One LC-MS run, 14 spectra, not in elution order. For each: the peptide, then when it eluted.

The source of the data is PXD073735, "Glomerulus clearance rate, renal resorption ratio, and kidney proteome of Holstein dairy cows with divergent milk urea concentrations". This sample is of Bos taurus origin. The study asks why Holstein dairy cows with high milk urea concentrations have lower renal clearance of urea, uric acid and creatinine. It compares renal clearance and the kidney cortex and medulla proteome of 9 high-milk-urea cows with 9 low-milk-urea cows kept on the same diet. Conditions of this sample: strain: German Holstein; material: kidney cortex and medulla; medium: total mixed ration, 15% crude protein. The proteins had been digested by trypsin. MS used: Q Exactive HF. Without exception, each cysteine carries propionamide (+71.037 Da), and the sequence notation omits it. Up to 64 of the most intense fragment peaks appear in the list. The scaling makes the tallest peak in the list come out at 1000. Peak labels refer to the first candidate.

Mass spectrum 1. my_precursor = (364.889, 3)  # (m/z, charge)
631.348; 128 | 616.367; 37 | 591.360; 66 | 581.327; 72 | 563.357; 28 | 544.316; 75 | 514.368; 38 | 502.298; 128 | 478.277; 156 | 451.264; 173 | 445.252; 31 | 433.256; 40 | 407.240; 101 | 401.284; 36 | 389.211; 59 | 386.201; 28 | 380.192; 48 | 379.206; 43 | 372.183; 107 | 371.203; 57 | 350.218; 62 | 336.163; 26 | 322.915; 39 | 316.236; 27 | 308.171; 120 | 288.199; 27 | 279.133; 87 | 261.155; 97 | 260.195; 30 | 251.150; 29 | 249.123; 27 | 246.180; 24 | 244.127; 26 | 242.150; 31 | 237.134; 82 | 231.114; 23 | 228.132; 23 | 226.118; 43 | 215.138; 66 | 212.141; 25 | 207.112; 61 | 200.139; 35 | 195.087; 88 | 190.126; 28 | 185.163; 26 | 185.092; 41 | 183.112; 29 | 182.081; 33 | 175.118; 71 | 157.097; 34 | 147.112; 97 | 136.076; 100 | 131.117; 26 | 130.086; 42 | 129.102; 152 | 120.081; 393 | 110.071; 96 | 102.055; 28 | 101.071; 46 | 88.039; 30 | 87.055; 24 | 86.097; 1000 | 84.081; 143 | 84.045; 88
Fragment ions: {"147.112": "y1", "261.155": "y2", "389.211": "y3", "502.298": "y4", "195.087": "b2", "308.171": "b3", "407.240": "b4", "478.277": "b5", "591.360": "b6", "129.102": "y1-H2O", "130.086": "y1-NH3", "244.127": "y2-NH3", "371.203": "y3-H2O", "372.183": "y3-NH3", "242.150": "internal LQ", "251.150": "internal HI", "350.218": "internal HIV", "84.045": "immonium Q-NH3", "84.081": "immonium K-NH3", "86.097": "immonium L/I", "87.055": "immonium N", "101.071": "immonium Q", "110.071": "immonium H"}
Candidate: GHIVALLQNK (secure, 99%)
Elution time: 31.5 minutes

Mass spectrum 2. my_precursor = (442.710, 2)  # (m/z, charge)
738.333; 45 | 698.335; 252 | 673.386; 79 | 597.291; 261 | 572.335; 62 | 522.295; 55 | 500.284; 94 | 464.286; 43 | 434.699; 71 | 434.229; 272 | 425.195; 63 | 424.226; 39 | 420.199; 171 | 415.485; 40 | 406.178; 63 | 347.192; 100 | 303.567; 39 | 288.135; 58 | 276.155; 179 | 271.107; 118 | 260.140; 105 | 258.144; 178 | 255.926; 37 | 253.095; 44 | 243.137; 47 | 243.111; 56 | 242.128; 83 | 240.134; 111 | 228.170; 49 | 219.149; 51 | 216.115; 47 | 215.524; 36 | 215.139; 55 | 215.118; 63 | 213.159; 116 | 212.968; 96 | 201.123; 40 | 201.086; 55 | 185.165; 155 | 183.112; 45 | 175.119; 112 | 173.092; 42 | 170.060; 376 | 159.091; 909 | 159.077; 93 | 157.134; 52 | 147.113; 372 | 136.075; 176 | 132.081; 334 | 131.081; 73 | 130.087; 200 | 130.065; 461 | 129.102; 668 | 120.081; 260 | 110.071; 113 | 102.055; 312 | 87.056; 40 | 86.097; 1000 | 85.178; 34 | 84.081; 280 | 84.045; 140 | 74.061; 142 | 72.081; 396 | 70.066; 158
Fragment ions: {"147.113": "y1", "276.155": "y2", "347.192": "y3", "434.229": "y4", "597.291": "y5", "698.335": "y6", "288.135": "b2", "129.102": "y1-H2O", "130.087": "y1-NH3", "258.144": "y2-H2O", "260.140": "a2", "74.061": "immonium T", "84.045": "immonium E-H2O", "84.081": "immonium K-NH3", "102.055": "immonium E", "136.075": "immonium Y", "159.091": "immonium W"}
Candidate: WTYSAEK (secure, 99%)
Elution time: 22.7 minutes

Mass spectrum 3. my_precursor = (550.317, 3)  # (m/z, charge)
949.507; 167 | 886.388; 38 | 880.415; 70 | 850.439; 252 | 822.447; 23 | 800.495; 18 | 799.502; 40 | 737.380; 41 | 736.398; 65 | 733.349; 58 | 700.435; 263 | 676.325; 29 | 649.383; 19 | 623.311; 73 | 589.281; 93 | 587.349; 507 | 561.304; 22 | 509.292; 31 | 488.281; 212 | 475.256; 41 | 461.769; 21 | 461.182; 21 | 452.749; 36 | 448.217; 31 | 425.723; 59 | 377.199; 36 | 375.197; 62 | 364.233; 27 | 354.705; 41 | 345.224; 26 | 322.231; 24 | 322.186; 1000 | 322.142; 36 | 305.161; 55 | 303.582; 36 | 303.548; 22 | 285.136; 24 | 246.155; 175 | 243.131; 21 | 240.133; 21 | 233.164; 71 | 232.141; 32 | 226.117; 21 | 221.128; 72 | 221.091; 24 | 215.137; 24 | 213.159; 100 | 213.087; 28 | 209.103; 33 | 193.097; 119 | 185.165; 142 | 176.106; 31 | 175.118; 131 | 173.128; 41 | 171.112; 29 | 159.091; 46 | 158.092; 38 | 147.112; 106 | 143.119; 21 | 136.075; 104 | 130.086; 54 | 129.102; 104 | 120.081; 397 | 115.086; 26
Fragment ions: {"175.118": "y1", "246.155": "y2", "375.197": "y3", "488.281": "y4", "587.349": "y5", "700.435": "y6", "799.502": "y7", "364.233": "b3", "240.133": "b4++", "623.311": "b6", "736.398": "b7", "850.439": "b8", "425.723": "b8++", "949.507": "b9", "475.256": "b9++", "158.092": "y1-NH3", "822.447": "a8"}
Candidate: LLHDSGLNVIVLEAR (secure, 99%)
Elution time: 63.7 minutes

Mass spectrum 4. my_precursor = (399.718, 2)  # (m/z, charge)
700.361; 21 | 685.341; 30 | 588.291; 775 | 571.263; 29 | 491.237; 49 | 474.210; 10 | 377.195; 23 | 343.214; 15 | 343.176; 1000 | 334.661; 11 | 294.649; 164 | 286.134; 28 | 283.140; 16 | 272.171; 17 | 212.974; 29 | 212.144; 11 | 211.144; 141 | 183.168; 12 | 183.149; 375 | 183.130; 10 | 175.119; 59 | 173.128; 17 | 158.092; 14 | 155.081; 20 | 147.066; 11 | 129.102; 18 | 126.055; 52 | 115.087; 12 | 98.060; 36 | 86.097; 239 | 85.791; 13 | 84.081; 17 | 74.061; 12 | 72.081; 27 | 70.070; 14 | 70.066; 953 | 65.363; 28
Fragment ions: {"175.119": "y1", "377.195": "y3", "491.237": "y4", "588.291": "y5", "294.649": "y5++", "685.341": "y6", "343.176": "y6++", "211.144": "b2", "158.092": "y1-NH3", "474.210": "y4-NH3", "571.263": "y5-NH3", "286.134": "y5-NH3++", "334.661": "y6-NH3++", "183.149": "a2", "283.140": "internal PNA", "70.066": "immonium P", "86.097": "immonium L/I"}
Candidate: LPPNAMR (secure, 99%)
Elution time: 18.8 minutes

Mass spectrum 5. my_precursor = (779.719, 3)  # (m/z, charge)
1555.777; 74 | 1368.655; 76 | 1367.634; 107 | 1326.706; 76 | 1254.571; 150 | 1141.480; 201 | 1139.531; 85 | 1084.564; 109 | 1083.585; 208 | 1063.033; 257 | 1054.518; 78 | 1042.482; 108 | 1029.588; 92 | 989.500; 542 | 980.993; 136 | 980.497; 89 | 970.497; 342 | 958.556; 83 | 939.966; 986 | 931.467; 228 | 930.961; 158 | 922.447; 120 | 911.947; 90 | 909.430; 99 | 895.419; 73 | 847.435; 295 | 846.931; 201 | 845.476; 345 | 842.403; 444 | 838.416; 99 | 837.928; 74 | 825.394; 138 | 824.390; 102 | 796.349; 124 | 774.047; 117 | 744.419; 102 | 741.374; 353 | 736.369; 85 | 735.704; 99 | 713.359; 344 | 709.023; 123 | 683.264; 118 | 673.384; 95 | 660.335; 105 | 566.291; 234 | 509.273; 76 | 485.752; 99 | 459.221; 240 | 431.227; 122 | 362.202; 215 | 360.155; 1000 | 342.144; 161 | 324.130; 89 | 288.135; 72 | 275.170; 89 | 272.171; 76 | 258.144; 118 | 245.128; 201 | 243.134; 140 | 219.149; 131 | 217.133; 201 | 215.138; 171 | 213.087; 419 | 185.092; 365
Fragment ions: {"275.170": "y2", "362.202": "y3", "509.273": "y4", "566.291": "y5", "713.359": "y6", "842.403": "y7", "970.497": "y8", "485.752": "y8++", "1083.585": "y9", "1555.777": "y13", "846.931": "y14++", "939.966": "y16++", "989.500": "y17++", "1063.033": "y18++", "709.023": "y18+++", "741.374": "y19+++", "213.087": "b2", "360.155": "b3", "459.221": "b4", "1141.480": "b10", "1254.571": "b11", "1367.634": "b12", "258.144": "y2-NH3", "824.390": "y7-H2O", "837.928": "y14-H2O++", "838.416": "y14-NH3++", "930.961": "y16-H2O++", "980.497": "y17-H2O++", "980.993": "y17-NH3++", "1054.518": "y18-NH3++", "342.144": "b3-H2O", "185.092": "a2", "431.227": "a4", "774.047": "parent-NH3+++", "215.138": "internal EI-CO", "217.133": "internal PF-CO", "243.134": "internal EI", "245.128": "internal PF", "324.130": "internal GEH", "847.435": "y14++ M+1", "931.467": "y16-H2O++ M+1"}
Candidate: DPFVGEHTEEILKEFGFSQK (secure, 99%)
Elution time: 78.4 minutes

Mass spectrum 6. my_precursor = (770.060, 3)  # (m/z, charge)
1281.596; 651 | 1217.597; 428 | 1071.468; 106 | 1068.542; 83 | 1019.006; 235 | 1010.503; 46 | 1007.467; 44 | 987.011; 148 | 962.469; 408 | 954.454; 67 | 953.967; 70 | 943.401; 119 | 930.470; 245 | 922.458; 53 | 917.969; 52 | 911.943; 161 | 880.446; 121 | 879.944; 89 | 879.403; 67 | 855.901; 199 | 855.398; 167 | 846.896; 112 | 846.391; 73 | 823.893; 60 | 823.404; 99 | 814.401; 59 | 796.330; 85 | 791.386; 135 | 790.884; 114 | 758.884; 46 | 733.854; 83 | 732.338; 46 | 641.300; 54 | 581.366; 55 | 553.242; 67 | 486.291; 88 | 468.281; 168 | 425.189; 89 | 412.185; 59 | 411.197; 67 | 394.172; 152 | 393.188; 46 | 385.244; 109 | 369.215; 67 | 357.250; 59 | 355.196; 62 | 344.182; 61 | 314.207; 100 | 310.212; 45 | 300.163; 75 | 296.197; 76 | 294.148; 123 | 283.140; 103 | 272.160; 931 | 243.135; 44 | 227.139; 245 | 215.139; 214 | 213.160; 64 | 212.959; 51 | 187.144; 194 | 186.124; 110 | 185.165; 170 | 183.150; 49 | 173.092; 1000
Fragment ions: {"294.148": "y2", "425.189": "y3", "553.242": "y4", "796.330": "y6", "943.401": "y7", "1071.468": "y8", "1281.596": "y10", "641.300": "y10++", "733.854": "y12++", "790.884": "y13++", "855.398": "y14++", "911.943": "y15++", "962.469": "y16++", "1019.006": "y17++", "1068.542": "y18++", "173.092": "b2", "272.160": "b3", "385.244": "b4", "486.291": "b5", "732.338": "y6-CH4SO", "879.403": "y7-CH4SO", "1217.597": "y10-CH4SO", "758.884": "y13-CH4SO++", "823.404": "y14-CH4SO++", "846.391": "y14-H2O++", "846.896": "y14-NH3++", "879.944": "y15-CH4SO++", "930.470": "y16-CH4SO++", "987.011": "y17-CH4SO++", "1010.503": "y17-NH3++", "468.281": "b5-H2O", "581.366": "b6-H2O", "357.250": "a4", "185.165": "internal VI-CO", "186.124": "internal GK", "187.144": "internal IT-CO", "213.160": "internal VI", "215.139": "internal IT", "243.135": "internal IE", "296.197": "internal VIT-H2O", "300.163": "internal NGK", "314.207": "internal VIT", "344.182": "internal TIE", "791.386": "y13++ M+1", "855.901": "y14++ M+1", "880.446": "y15-CH4SO++ M+1"}
Candidate: TAVITIENGKPIQFNEQMM[+15.9949]K (probable, 95%)
Elution time: 49.7 minutes

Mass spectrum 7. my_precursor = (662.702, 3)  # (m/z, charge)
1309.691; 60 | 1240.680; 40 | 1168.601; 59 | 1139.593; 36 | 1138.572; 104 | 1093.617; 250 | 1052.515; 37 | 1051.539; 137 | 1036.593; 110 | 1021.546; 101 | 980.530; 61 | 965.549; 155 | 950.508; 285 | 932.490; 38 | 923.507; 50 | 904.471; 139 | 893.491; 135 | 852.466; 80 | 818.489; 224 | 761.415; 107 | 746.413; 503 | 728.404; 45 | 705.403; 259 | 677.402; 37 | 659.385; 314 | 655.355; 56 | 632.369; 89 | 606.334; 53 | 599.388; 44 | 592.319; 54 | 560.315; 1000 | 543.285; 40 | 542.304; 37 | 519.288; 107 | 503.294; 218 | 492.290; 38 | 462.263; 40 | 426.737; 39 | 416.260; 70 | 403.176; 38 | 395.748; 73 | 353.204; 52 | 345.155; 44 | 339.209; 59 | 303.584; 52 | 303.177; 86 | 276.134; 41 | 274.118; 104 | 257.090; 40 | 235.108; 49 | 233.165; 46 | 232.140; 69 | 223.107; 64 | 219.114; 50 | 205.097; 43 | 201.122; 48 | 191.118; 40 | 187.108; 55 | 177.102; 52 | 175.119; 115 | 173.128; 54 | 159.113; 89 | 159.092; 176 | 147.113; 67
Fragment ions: {"175.119": "y1", "232.140": "y2", "303.177": "y3", "416.260": "y4", "503.294": "y5", "560.315": "y6", "659.385": "y7", "746.413": "y8", "893.491": "y9", "950.508": "y10", "1021.546": "y11", "1168.601": "y12", "492.290": "b5", "606.334": "b6", "705.403": "b7", "353.204": "b7++", "818.489": "b8", "965.549": "b9", "1036.593": "b10", "1093.617": "b11", "1240.680": "b12", "542.304": "y6-H2O", "543.285": "y6-NH3", "728.404": "y8-H2O", "932.490": "y10-H2O", "1309.691": "b13-H2O", "655.355": "b13-H2O++", "159.113": "internal SV-CO", "173.128": "internal SL-CO", "177.102": "internal GF-CO", "187.108": "internal SV", "191.118": "internal FA-CO", "201.122": "internal SL", "205.097": "internal GF", "219.114": "internal FA", "235.108": "internal FS", "276.134": "internal FAG"}
Candidate: IGAIHNVIFAGFSVGSLAGR (secure, 99%)
Elution time: 71.2 minutes

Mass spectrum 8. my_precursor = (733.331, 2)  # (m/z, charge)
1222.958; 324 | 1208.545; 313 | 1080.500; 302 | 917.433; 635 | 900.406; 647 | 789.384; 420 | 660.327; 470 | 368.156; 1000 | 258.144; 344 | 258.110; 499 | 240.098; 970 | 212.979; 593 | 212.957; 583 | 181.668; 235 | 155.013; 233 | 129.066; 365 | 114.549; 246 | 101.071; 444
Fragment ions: {"660.327": "y5", "789.384": "y6", "917.433": "y7", "1080.500": "y8", "1208.545": "y9", "258.110": "b2", "258.144": "y2-NH3", "900.406": "y7-NH3", "240.098": "b2-H2O", "368.156": "b3-H2O", "101.071": "immonium Q"}
Candidate: EQQYQEEQQQK (secure, 99%)
Elution time: 10.0 minutes

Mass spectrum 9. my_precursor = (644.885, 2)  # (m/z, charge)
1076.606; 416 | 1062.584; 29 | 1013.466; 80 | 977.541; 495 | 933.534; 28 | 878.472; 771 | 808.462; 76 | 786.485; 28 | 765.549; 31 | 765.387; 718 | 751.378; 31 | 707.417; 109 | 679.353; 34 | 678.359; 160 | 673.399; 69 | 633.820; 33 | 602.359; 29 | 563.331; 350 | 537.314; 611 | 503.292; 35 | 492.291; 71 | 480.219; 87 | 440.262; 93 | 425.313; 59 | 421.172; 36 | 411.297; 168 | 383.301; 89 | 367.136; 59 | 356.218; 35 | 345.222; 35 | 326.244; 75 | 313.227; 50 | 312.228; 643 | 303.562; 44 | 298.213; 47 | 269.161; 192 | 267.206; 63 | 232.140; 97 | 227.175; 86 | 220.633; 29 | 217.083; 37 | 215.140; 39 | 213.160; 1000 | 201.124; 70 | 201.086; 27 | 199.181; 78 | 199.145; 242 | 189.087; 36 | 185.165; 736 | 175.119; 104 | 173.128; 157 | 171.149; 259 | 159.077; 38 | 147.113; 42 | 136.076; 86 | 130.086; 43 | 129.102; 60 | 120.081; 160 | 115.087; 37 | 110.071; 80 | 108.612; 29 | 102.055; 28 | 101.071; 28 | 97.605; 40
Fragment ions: {"175.119": "y1", "232.140": "y2", "345.222": "y3", "492.291": "y4", "563.331": "y5", "678.359": "y6", "765.387": "y7", "878.472": "y8", "977.541": "y9", "1076.606": "y10", "213.160": "b2", "312.228": "b3", "411.297": "b4", "185.165": "a2", "383.301": "a4", "171.149": "internal VV-CO", "173.128": "internal LS-CO", "199.145": "internal VV", "201.124": "internal LS", "298.213": "internal VVV", "421.172": "internal SDAF", "120.081": "immonium F"}
Candidate: LVVVLSDAFLGR (secure, 99%)
Further peaks fit a co-eluting peptide: DNHLLGTFDLTGIPPAPR (3+), giving b3 367.136, y4 440.262, b4 480.219, y5 537.314, y7 707.417, b7 751.378, y8 808.462, b9 1013.466
Elution time: 73.6 minutes

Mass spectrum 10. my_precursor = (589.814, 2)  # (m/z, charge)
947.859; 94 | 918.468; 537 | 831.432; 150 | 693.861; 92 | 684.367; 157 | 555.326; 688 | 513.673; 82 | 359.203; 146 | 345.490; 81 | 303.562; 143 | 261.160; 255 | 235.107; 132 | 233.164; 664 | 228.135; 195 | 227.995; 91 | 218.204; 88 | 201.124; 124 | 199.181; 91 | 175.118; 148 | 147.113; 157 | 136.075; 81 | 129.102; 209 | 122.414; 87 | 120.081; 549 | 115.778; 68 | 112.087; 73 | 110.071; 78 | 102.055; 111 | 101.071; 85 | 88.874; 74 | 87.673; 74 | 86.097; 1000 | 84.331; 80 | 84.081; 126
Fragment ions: {"175.118": "y1", "359.203": "y3", "555.326": "y5", "684.367": "y6", "831.432": "y7", "918.468": "y8", "261.160": "b2", "233.164": "a2", "235.107": "internal FS", "86.097": "immonium L/I", "102.055": "immonium E", "112.087": "immonium R-NH3", "120.081": "immonium F"}
Candidate: LFSFEPVPSR (secure, 99%)
Elution time: 57.9 minutes

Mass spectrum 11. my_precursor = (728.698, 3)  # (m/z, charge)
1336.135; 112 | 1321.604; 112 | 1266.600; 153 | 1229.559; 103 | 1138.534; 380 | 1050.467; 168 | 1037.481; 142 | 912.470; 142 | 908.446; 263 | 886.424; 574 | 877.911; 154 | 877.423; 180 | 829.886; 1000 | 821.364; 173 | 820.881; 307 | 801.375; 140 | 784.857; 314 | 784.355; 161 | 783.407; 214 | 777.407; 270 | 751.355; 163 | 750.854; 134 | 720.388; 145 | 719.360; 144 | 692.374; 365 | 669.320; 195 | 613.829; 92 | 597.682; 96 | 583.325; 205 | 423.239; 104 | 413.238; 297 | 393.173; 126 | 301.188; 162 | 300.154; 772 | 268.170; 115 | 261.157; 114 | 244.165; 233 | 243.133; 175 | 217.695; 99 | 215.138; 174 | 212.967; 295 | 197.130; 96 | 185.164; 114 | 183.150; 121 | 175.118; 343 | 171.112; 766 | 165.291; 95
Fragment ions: {"175.118": "y1", "583.325": "y5", "720.388": "y6", "777.407": "y7", "908.446": "y8", "1037.481": "y9", "1138.534": "y10", "1266.600": "y11", "669.320": "y12++", "750.854": "y13++", "886.424": "y16++", "171.112": "b2", "300.154": "b3", "413.238": "b4", "801.375": "b15++", "829.886": "b16++", "821.364": "y15-NH3++", "877.423": "y16-H2O++", "877.911": "y16-NH3++", "820.881": "b16-H2O++", "215.138": "internal LE-CO", "243.133": "internal LE", "393.173": "internal GTYA", "751.355": "y13++ M+1"}
Candidate: GLEIIGTYAQTEMGHGTHLR (secure, 99%)
Elution time: 54.3 minutes

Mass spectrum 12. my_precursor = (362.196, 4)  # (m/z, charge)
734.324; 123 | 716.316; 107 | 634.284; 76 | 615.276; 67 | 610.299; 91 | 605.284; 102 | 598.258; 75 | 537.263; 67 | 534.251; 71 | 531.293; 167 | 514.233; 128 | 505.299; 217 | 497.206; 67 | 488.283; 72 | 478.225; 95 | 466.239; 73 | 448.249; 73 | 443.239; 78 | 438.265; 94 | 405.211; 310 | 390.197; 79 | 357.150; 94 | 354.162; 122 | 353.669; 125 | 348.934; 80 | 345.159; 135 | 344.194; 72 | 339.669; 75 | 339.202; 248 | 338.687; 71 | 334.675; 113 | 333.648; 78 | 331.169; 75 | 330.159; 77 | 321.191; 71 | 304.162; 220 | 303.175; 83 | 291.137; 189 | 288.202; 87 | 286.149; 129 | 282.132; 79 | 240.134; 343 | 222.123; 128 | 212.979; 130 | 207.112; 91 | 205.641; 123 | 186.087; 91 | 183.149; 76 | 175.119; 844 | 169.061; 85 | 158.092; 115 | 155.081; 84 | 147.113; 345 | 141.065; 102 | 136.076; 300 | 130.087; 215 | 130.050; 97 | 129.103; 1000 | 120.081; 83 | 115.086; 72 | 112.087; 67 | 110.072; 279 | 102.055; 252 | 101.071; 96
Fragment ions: {"175.119": "y1", "304.162": "y2", "405.211": "y3", "534.251": "y4", "605.284": "y5", "734.324": "y6", "158.092": "y1-NH3", "286.149": "y2-H2O", "716.316": "y6-H2O", "537.263": "y9-NH3++", "240.134": "b2-NH3", "120.081": "b2-H2O++", "339.202": "b3-NH3", "438.265": "b4-NH3", "448.249": "b8-NH3++", "101.071": "a1", "102.055": "immonium E", "112.087": "immonium R-NH3"}
Candidate: QKVVEKEAETER (secure, 99%)
Elution time: 8.7 minutes

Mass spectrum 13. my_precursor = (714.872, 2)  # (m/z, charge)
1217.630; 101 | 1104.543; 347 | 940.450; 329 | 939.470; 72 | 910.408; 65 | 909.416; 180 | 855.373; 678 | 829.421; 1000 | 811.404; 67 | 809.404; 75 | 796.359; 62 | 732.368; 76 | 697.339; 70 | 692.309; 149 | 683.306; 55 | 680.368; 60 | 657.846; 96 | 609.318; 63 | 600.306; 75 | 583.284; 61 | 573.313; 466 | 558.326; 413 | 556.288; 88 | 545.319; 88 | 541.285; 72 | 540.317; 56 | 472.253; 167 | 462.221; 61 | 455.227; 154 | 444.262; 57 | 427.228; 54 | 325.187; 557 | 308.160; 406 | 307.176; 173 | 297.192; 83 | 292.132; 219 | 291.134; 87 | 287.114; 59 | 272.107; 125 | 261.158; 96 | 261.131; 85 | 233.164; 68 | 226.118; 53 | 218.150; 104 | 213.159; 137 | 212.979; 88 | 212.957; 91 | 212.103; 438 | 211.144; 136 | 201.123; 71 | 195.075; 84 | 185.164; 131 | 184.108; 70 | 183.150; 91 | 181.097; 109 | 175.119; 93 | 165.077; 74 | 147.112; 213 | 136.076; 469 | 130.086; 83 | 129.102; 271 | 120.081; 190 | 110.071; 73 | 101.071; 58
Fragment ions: {"147.112": "y1", "261.158": "y2", "558.326": "y5", "732.368": "y6", "829.421": "y7", "1104.543": "y9", "1217.630": "y10", "609.318": "y10++", "657.846": "y11++", "212.103": "b2", "325.187": "b3", "472.253": "b4", "600.306": "b5", "129.102": "y1-H2O", "130.086": "y1-NH3", "540.317": "y5-H2O", "811.404": "y7-H2O", "939.470": "y8-H2O", "940.450": "y8-NH3", "195.075": "b2-NH3", "307.176": "b3-H2O", "308.160": "b3-NH3", "455.227": "b4-NH3", "583.284": "b5-NH3", "184.108": "a2", "297.192": "a3", "444.262": "a4", "183.150": "internal PL-CO", "201.123": "internal SL", "211.144": "internal PL", "226.118": "internal QP", "272.107": "internal PC", "101.071": "immonium Q", "120.081": "immonium F"}
Candidate: NPLFQPCPSLNK (secure, 99%)
Elution time: 47.4 minutes

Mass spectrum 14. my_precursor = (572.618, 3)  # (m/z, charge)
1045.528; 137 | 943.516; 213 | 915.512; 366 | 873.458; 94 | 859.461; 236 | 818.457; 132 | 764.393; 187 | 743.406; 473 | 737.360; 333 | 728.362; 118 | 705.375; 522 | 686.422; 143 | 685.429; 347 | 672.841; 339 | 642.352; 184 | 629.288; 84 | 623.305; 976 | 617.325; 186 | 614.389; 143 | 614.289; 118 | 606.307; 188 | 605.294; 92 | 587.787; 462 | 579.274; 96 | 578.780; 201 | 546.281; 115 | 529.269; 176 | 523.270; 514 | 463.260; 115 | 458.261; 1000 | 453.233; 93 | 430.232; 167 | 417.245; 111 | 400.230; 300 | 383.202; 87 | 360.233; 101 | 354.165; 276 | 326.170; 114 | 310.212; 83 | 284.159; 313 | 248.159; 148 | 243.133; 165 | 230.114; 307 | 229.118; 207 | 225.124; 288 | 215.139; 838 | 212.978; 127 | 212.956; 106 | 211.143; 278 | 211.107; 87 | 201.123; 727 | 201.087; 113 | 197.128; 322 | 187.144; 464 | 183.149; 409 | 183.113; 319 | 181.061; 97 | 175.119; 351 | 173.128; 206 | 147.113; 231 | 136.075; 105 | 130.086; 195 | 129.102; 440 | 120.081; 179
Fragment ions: {"175.119": "y1", "417.245": "y3", "546.281": "y4", "617.325": "y5", "859.461": "y8", "430.232": "y8++", "1045.528": "y10", "523.270": "y10++", "587.787": "y11++", "623.305": "y12++", "672.841": "y13++", "737.360": "y14++", "243.133": "b2", "578.780": "y11-H2O++", "579.274": "y11-NH3++", "728.362": "y14-H2O++", "225.124": "b2-H2O", "354.165": "b3-H2O", "453.233": "b4-H2O", "215.139": "a2"}
Candidate: ELEVAEGEGGKAELER (secure, 99%)
Further peaks fit a co-eluting peptide: TVTVTLEPAGR (2+), giving b2 201.123, y4 400.230, y5 529.269, y6 642.352, y7 743.406, y9 943.516
Elution time: 33.6 minutes